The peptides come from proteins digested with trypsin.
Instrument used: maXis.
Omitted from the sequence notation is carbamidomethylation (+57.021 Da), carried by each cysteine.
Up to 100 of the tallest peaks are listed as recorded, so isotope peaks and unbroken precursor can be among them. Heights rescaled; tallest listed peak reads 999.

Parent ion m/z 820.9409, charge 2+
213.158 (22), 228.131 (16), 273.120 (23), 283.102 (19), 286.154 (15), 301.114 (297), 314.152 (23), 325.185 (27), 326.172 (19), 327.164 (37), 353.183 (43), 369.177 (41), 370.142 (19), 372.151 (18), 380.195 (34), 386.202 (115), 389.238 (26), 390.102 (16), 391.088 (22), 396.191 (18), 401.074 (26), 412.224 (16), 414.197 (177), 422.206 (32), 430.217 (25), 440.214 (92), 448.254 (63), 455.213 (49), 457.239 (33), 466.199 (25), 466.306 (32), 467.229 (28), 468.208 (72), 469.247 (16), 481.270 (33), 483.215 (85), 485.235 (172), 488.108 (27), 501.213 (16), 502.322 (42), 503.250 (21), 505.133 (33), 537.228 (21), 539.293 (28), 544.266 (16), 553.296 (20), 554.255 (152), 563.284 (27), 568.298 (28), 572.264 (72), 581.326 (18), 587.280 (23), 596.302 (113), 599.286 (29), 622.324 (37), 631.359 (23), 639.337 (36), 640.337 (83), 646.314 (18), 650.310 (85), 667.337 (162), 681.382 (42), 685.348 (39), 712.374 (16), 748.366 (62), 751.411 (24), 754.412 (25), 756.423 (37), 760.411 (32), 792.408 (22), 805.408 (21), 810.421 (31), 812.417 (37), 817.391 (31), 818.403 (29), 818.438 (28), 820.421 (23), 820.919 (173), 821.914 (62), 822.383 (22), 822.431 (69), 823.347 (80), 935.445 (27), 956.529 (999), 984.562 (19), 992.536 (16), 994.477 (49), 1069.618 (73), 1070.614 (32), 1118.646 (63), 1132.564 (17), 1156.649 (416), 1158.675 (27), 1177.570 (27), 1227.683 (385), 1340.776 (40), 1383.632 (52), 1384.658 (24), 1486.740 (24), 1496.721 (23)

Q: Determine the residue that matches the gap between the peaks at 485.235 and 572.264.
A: The step is 87.029; serine (S) has residue mass 87.032 and matches it.

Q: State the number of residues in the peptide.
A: Number of residues: 15.

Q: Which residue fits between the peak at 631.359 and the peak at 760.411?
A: Measured gap 129.052 versus residue mass 129.043: a match to glutamate (E).

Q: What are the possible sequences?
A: DANLASIPVEELIEK, probability 0.99

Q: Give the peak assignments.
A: a3 = 273.12; b3-H2O = 283.10; b3 = 301.11; PVE internal = 326.17; a4 = 386.20; y3 = 389.24; b4-H2O = 396.19; b4 = 414.20; PVEE internal = 455.21; a5 = 457.24; b5-H2O = 467.23; b5-NH3 = 468.21; b5 = 485.24; y4 = 502.32; b6-H2O = 554.26; PVEEL internal = 568.30; b6 = 572.26; y5 = 631.36; b7-H2O = 667.34; PVEELI internal = 681.38; b7 = 685.35; y14-H2O++ = 754.41; y6 = 760.41; precursor-NH3++ = 812.42; y8 = 956.53; y9 = 1069.62; y9 13C = 1070.61; y10 = 1156.65; y11 = 1227.68; y12 = 1340.78

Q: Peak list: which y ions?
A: y3, y4, y5, y6, y8, y9, y10, y11 and y12.

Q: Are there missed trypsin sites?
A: No.

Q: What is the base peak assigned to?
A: At m/z 956.529 the ion is y8, which denotes the last 8 residues (PVEELIEK), charge 1+.

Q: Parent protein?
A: ATPase 2, plasma membrane-type (AHA2, P19456), residues 543 to 557; the same sequence is also encoded elsewhere (other genes: 2).